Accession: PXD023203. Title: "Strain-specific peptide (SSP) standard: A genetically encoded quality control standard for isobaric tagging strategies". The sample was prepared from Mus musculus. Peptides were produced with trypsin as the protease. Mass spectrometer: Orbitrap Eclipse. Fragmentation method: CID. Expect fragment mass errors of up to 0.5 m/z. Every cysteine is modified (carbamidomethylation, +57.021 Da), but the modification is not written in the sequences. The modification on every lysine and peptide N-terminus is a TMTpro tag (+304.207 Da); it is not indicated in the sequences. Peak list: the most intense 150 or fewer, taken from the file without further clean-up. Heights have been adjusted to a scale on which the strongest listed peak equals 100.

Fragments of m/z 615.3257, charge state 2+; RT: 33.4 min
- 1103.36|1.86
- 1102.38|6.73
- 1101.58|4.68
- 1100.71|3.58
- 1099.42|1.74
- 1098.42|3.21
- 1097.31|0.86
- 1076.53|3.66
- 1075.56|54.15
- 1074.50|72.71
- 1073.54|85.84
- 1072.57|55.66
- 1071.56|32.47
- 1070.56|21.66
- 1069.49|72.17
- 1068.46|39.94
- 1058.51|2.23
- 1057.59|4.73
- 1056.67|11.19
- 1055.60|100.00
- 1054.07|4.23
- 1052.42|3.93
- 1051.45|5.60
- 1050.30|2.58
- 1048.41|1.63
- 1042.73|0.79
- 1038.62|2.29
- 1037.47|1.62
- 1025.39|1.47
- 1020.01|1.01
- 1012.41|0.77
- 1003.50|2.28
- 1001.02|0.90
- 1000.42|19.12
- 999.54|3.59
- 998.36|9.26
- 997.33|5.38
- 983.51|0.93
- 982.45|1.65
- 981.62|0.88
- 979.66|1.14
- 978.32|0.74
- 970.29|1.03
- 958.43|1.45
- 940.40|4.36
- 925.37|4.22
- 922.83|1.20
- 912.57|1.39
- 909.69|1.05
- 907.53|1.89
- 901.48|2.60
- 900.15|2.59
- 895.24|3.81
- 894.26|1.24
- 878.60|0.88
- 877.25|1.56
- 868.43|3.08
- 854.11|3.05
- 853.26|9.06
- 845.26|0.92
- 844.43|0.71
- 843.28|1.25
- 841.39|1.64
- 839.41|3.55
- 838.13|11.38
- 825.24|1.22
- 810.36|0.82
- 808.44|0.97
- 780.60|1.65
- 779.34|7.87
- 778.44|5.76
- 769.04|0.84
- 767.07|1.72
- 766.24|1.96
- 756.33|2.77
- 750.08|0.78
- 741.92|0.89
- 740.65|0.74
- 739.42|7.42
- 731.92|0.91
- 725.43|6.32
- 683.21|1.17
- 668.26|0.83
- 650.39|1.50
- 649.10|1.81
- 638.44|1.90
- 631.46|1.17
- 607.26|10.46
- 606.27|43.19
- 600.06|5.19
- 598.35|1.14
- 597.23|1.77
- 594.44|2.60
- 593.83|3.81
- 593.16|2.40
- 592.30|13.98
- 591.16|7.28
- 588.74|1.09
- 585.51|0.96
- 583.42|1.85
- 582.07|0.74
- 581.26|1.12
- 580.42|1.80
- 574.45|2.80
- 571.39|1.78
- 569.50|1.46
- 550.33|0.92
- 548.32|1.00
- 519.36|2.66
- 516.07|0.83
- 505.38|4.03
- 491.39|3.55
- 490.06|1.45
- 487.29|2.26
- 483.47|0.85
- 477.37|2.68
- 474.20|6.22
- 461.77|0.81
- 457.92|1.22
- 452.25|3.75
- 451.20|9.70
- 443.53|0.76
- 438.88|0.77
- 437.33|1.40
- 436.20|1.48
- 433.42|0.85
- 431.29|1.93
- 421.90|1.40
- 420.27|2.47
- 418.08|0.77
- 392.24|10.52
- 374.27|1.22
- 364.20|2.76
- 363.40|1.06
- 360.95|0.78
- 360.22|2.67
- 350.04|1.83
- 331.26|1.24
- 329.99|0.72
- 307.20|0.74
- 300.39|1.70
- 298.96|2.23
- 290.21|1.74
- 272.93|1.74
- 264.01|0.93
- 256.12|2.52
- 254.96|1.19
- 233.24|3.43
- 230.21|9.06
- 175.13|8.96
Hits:
- SLSFNSDR | very high, 99%
PTMs: only the fixed ones
Chemical formula: C46[13C]7H85N13[15N]2O18
Measured neutral mass: 1228.637 Da
Order not shown by the fragments: none
Peak assignments: 175.13 is y1 | 360.22 is y3-NH3 | 364.20 is a1 | 392.24 is b1 | 474.20 is y4-NH3 | 477.37 is a2 | 487.29 is b2-H2O | 505.38 is b2 | 574.45 is b3-H2O | 592.30 is b3 | 593.16 is b3 13C | 606.27 is prec-H2O++ | 725.43 is y6 | 739.42 is b4 | 838.13 is y7 | 853.26 is b5 | 854.11 is b5 13C | 940.40 is b6 | 1038.62 is b7-NH3 | 1055.60 is b7 | 1056.67 is b7 13C